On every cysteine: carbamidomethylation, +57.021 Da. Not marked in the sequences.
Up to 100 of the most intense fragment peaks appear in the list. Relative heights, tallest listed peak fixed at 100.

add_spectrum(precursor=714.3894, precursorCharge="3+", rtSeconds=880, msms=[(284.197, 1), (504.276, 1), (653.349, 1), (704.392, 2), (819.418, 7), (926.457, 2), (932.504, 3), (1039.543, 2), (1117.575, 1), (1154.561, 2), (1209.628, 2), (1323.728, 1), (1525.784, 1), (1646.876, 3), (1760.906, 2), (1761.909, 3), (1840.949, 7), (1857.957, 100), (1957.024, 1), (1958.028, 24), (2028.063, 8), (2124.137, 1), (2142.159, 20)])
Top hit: IAVPDGEKTLNAIDSLAASGAK
Confidence in the match: 90%
Theoretical neutral mass: 2140.1376 Da; Intensity explained: 70%; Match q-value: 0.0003; Source protein: L-arabinose-binding periplasmic protein (araF, P02924); Position in protein: 61-82; Protein's organism: Escherichia coli; Neutral mass: 2140.146 Da; Order not shown by the fragments: D5-L10, N11-A12, S15-L16, A17-K22
Peak assignments: 1857.957 y19, 2028.063 y21, 819.418 y9, 1840.949 y19-17, 1761.909 y18 isotope, 932.504 y10, 704.392 y8, 1760.906 y18, 284.197 b3, 1957.024 y20, 1117.575 y12, 504.276 y6, 653.349 b13-17^2

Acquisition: Material from Escherichia coli was analysed. Sample details: material: affinity-purified GFP-mCherry reporter protein; extract: trypsin and chymotrypsin digest. Digest: trypsin. Spectrometer: timsTOF Pro.